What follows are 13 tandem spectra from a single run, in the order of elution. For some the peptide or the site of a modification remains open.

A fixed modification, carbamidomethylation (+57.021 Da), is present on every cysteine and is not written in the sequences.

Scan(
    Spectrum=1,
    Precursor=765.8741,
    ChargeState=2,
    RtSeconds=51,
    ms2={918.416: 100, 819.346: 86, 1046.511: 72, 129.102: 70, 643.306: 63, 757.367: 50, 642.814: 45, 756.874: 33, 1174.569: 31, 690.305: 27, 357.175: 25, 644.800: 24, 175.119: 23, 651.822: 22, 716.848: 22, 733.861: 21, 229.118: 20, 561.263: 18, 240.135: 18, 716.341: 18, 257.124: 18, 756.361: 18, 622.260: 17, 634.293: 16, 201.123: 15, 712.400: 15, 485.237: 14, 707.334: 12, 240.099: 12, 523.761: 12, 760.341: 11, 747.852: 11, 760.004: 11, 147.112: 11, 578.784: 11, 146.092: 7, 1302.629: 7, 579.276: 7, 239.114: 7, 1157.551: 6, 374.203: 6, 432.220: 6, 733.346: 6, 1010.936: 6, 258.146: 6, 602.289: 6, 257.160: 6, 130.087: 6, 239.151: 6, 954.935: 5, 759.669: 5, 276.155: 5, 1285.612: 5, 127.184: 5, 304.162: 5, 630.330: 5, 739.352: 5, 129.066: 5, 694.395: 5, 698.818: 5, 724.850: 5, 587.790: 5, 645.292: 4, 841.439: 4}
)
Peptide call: VEQQKVEEEQER 99%
Explained intensity: 70% | Stretches of unproven order: none
Labelled peaks: {"y1": 175.12, "y2": 304.16, "y3": 432.22, "y4": 561.26, "y5": 690.31, "y6": 819.35, "y7": 918.42, "y8": 1046.51, "y8++": 523.76, "y9": 1174.57, "y9++": 587.79, "y10": 1302.63, "y10++": 651.82, "y11++": 716.34, "b2": 229.12, "b3": 357.18, "b4": 485.24, "b6": 712.40, "b7": 841.44, "y9-NH3": 1157.55, "y9-H2O++": 578.78, "y9-NH3++": 579.28, "y10-NH3": 1285.61, "y10-H2O++": 642.81, "y10-NH3++": 643.31, "y11-H2O++": 707.33, "b6-H2O": 694.40, "a2": 201.12, "precursor-H2O++": 756.87, "precursor-NH3++": 757.37, "internal QQ": 257.12, "internal QK": 257.16, "y11++ isotope": 716.85}

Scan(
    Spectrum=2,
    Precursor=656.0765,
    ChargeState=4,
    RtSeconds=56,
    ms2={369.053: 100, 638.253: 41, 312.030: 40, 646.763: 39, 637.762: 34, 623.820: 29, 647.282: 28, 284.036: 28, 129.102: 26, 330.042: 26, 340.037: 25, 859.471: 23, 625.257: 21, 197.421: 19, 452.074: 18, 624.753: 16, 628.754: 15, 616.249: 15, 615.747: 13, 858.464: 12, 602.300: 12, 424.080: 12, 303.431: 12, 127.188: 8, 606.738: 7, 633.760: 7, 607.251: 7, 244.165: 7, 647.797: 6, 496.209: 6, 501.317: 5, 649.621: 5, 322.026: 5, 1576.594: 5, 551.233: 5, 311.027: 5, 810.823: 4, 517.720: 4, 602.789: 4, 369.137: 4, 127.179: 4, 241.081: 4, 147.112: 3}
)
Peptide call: no reliable match

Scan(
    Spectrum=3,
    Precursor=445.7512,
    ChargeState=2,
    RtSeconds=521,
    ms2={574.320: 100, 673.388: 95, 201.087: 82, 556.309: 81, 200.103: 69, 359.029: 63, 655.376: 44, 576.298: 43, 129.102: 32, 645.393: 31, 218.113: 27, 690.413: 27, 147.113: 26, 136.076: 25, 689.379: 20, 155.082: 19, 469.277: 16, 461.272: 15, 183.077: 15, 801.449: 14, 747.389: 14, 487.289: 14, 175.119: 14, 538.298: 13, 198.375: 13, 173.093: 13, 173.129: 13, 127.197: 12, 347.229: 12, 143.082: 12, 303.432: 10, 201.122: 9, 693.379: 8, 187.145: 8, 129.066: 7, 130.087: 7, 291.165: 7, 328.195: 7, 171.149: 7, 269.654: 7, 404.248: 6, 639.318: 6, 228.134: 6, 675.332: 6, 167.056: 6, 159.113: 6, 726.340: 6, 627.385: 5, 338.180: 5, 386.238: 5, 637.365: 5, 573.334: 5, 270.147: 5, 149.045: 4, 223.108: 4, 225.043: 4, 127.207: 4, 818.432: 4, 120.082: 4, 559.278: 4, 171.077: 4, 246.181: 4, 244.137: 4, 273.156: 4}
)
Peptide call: no confident match

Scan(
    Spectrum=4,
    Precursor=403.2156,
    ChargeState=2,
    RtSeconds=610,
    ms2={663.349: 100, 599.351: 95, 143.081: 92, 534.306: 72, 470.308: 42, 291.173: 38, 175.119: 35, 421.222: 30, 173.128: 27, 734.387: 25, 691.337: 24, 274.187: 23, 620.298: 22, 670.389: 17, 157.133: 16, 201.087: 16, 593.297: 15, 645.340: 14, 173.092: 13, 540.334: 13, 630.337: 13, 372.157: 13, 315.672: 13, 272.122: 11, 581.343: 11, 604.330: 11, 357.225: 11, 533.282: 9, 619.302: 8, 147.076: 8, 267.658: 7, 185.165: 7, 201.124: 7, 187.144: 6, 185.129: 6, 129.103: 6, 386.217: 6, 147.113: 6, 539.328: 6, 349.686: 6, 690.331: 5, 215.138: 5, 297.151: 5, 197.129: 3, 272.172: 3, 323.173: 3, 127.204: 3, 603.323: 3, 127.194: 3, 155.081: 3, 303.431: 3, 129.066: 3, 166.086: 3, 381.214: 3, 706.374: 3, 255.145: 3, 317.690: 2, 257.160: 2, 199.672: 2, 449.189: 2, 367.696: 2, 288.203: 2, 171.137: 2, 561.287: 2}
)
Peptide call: AAELM[Oxidation]VR 95%
Explained intensity: 63% | Stretches of unproven order: none
Labelled peaks: {"y1": 175.12, "y2": 274.19, "y3": 421.22, "y4": 534.31, "y4++": 267.66, "y5": 663.35, "y6": 734.39, "y6++": 367.70, "b2": 143.08, "b3": 272.12, "y2-NH3": 257.16, "y3-CH4SO": 357.23, "y4-CH4SO": 470.31, "y5-CH4SO": 599.35, "y5-H2O": 645.34, "y5-H2O++": 323.17, "y6-CH4SO": 670.39, "internal AE-CO": 173.09, "internal AE": 201.09}

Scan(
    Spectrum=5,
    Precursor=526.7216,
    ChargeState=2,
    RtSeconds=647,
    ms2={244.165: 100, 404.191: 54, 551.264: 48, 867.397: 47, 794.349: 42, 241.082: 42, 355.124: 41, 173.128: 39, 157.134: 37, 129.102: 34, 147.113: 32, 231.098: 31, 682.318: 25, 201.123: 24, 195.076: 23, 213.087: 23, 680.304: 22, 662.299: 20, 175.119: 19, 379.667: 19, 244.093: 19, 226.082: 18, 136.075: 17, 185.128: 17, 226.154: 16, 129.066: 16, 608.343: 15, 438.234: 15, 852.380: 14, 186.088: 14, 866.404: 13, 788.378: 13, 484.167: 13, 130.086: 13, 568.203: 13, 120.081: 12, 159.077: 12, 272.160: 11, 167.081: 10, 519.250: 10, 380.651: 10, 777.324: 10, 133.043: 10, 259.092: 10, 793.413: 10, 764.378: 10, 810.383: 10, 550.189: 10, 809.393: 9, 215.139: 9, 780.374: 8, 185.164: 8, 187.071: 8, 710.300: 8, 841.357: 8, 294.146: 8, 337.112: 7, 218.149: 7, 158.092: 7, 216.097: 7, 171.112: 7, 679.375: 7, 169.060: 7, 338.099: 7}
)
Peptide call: EENEFCPK 99%
Explained intensity: 49% | Stretches of unproven order: none
Labelled peaks: {"y1": 147.11, "y2": 244.17, "y3": 404.19, "y4": 551.26, "y5": 680.30, "y6": 794.35, "b2": 259.09, "y1-H2O": 129.10, "y1-NH3": 130.09, "y2-H2O": 226.15, "y5-H2O": 662.30, "y6-NH3": 777.32, "b2-H2O": 241.08, "b3-H2O": 355.12, "b4-H2O": 484.17, "a2": 231.10, "internal EN-CO": 216.10, "internal EN-H2O": 226.08, "internal EN": 244.09, "immonium F": 120.08, "immonium C(cam)": 133.04}

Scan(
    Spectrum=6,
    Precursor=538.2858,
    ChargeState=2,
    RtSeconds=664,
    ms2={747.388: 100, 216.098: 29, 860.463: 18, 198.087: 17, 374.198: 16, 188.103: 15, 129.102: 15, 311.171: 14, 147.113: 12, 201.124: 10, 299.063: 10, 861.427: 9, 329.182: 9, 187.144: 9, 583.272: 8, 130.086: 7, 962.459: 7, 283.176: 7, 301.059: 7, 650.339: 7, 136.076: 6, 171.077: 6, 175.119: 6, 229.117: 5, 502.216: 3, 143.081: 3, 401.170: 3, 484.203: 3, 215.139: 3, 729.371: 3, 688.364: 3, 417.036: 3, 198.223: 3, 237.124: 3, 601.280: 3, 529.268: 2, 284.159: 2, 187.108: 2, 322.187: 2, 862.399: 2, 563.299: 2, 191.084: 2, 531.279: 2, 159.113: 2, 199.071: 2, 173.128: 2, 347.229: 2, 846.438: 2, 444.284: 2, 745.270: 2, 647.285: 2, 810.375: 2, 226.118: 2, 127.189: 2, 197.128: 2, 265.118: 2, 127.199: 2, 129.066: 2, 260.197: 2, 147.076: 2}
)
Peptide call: NTLPSSETVK 95%
Explained intensity: 67% | Stretches of unproven order: N1-T2, S6-E7, T8-V9
Labelled peaks: {"y1": 147.11, "y3": 347.23, "y5": 563.30, "y6": 650.34, "y7": 747.39, "y7++": 374.20, "b2": 216.10, "b3": 329.18, "y1-H2O": 129.10, "y1-NH3": 130.09, "y7-H2O": 729.37, "b2-H2O": 198.09, "b2-NH3": 199.07, "b3-H2O": 311.17, "b6-NH3": 583.27, "a2": 188.10, "internal TV-CO": 173.13, "internal TL-CO": 187.14, "internal TL-H2O": 197.13, "internal TV": 201.12, "internal TL": 215.14, "internal PSSET": 502.22, "internal PSSETV": 601.28}

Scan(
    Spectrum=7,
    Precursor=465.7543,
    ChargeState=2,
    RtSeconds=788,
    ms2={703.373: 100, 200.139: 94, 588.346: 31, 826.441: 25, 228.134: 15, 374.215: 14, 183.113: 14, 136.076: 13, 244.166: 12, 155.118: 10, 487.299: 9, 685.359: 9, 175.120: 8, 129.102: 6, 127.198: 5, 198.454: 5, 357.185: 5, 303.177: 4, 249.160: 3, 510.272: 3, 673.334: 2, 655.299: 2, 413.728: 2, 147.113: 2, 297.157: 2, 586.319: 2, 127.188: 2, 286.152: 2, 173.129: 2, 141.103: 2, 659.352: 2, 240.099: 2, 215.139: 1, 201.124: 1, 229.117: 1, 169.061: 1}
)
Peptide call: NIDTIAQR 95%
Explained intensity: 72% | Stretches of unproven order: N1-I2
Labelled peaks: {"y1": 175.12, "y2": 303.18, "y3": 374.22, "y4": 487.30, "y5": 588.35, "y6": 703.37, "b2": 228.13, "y2-NH3": 286.15, "y3-NH3": 357.19, "y6-H2O": 685.36, "a2": 200.14, "internal ID-CO": 201.12, "internal TI": 215.14, "internal ID": 229.12}

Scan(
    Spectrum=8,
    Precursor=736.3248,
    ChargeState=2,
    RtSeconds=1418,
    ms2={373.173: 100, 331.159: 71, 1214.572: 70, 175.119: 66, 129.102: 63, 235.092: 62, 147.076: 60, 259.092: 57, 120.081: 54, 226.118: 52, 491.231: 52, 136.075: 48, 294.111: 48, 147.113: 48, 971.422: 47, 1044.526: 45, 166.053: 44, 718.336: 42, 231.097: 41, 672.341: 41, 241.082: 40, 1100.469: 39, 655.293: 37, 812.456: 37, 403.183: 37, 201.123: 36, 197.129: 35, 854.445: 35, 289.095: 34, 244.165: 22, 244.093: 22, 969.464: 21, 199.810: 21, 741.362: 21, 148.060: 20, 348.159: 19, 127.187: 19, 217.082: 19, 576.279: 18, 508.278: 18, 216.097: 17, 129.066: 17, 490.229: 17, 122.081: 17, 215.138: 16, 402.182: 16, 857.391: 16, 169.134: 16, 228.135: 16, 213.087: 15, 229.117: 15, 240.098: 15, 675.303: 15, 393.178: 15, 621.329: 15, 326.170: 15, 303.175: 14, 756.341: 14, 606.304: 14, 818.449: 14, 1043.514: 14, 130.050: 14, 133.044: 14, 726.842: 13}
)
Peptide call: EELENTTSEYEK 98%
Explained intensity: 22% | Stretches of unproven order: S8-E11
Labelled peaks: {"y1": 147.11, "y5": 655.29, "y6": 756.34, "y7": 857.39, "y8": 971.42, "y9": 1100.47, "b2": 259.09, "y1-H2O": 129.10, "b2-H2O": 241.08, "a2": 231.10, "immonium Y": 136.08}

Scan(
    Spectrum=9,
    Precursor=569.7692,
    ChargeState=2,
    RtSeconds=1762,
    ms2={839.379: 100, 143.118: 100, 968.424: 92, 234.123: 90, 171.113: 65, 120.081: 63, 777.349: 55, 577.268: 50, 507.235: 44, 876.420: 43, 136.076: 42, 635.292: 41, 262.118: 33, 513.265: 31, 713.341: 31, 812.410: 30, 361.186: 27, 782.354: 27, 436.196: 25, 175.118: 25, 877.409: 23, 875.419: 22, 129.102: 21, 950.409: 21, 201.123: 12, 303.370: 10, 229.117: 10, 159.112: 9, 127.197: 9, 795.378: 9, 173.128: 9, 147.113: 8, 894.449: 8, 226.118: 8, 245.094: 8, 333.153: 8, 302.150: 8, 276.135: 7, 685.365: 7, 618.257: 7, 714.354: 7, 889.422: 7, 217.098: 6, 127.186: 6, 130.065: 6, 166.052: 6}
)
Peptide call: not identified

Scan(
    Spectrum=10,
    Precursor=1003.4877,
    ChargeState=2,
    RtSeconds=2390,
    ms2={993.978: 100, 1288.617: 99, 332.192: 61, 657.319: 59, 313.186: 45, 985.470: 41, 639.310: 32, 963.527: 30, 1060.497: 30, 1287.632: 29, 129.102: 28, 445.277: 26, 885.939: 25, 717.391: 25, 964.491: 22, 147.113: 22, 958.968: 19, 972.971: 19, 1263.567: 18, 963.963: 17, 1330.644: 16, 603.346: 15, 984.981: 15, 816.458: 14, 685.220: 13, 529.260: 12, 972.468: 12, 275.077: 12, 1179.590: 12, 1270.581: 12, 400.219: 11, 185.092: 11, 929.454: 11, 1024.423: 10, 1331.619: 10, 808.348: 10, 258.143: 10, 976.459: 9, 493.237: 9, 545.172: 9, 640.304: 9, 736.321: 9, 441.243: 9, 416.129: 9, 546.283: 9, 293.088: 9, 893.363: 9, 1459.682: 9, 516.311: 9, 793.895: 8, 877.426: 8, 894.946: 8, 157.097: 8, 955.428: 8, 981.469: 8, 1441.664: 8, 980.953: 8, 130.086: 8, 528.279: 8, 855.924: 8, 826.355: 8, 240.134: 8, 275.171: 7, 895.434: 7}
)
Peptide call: unidentified

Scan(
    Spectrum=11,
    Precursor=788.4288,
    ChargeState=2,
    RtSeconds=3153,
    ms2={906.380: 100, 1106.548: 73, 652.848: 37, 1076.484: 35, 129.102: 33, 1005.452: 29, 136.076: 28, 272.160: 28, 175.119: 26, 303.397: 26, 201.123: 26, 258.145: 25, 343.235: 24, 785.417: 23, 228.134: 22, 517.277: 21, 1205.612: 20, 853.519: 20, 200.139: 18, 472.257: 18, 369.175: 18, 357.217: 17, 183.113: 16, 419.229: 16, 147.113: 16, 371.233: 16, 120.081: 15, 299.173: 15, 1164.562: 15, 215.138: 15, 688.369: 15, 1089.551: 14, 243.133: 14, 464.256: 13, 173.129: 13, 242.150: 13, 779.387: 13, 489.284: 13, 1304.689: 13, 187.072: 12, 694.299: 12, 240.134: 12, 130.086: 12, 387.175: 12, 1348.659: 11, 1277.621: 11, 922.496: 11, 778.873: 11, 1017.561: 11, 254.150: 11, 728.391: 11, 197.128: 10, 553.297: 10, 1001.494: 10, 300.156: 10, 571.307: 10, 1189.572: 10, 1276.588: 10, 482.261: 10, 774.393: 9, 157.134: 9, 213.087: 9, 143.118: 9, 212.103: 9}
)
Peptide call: unidentified

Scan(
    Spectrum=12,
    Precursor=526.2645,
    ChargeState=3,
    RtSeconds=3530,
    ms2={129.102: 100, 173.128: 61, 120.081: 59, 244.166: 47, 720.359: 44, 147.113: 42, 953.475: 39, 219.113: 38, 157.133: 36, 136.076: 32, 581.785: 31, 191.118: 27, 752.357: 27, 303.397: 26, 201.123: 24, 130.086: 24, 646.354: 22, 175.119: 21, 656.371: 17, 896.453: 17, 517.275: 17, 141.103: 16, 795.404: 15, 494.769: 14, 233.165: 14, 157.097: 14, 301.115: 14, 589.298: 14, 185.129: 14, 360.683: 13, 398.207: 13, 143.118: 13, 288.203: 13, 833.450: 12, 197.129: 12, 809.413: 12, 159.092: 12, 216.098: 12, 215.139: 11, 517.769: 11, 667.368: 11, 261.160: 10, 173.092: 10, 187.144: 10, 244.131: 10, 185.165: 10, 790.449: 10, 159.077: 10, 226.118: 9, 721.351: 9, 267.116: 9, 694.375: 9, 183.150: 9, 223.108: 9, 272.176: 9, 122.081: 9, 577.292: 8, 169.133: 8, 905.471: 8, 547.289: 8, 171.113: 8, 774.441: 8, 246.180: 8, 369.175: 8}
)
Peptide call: unidentified

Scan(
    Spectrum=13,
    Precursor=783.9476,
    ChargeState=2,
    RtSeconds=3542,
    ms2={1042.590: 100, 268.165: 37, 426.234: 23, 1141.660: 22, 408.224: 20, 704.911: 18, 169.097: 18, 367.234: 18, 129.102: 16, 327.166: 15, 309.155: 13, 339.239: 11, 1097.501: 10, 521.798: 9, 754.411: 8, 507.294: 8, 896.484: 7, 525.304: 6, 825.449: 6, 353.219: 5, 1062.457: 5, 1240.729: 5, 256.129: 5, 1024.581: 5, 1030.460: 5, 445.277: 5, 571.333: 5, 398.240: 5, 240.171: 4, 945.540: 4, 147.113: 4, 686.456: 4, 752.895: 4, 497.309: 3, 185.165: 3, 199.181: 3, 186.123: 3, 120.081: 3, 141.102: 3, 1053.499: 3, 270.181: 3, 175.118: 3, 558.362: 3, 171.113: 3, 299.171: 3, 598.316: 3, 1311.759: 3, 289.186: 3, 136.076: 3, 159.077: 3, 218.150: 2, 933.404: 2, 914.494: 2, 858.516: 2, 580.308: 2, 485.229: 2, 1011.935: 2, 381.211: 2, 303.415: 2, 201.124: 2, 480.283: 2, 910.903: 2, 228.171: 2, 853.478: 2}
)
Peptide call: no reliable match

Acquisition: The sample material stems from Stylophora pistillata. Recorded for this sample: material: whole body tissue; treatment: seawater pCO2 ~480 ppm (control); time: 62 days; medium: seawater at 28 C; method: Q Exactive HF, label-free. Enzymatic digestion was performed using trypsin. Fragmented by HCD.